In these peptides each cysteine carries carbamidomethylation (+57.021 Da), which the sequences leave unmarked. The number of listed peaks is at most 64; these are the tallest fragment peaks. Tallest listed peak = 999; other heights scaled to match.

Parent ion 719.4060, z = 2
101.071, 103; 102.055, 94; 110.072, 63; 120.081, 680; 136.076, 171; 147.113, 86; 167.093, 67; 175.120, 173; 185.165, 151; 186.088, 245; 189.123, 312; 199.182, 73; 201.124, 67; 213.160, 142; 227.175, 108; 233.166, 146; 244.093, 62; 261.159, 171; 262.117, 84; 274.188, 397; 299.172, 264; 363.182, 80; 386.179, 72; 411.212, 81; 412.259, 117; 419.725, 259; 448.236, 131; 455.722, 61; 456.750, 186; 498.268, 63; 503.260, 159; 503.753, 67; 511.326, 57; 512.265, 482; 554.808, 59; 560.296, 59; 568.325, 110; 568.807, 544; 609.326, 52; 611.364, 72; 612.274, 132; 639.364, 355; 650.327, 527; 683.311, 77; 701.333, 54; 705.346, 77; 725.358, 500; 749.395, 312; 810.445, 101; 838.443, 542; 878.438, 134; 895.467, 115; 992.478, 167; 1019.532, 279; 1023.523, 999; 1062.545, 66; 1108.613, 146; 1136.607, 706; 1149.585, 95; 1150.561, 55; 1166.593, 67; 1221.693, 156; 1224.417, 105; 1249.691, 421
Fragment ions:
m/z 189.123: y2 +VA
m/z 386.179: b3 +DRN
m/z 612.274: b5 +PE
m/z 725.358: b6 +L
m/z 363.182: b6 2+
m/z 838.443: b7 +I
m/z 419.725: b7 2+
m/z 895.467: b8 +G
m/z 448.236: b8 2+
m/z 1023.523: b9 +Q
m/z 512.265: b9 2+
m/z 1136.607: b10 +L
m/z 568.807: b10 2+
m/z 1249.691: b11 +L
m/z 411.212: b7-NH3 2+
m/z 878.438: b8-NH3
m/z 503.260: b9-H2O 2+
m/z 503.753: b9-NH3 2+
m/z 560.296: b10-NH3 2+
m/z 810.445: a7
m/z 1108.613: a10
m/z 1221.693: a11
m/z 185.165: int. LV-CO
m/z 186.088: int. GQ
m/z 199.182: int. LI-CO
m/z 213.160: int. LV
m/z 227.175: int. LI
m/z 299.172: int. IGQ
m/z 412.259: int. LIGQ
m/z 101.071: Imm-Q
m/z 102.055: Imm-E
Leading candidate: DRNPELIGQLLVA (99%)
Modifications: none
Cleavages seen: 8 of 12

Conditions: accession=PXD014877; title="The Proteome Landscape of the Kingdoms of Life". Conditions of this sample: organism: Gallus gallus; fraction: high-pH fraction 7. Peptides were produced with trypsin as the protease. The fragmentation method was HCD, and the measurements were made on Q Exactive.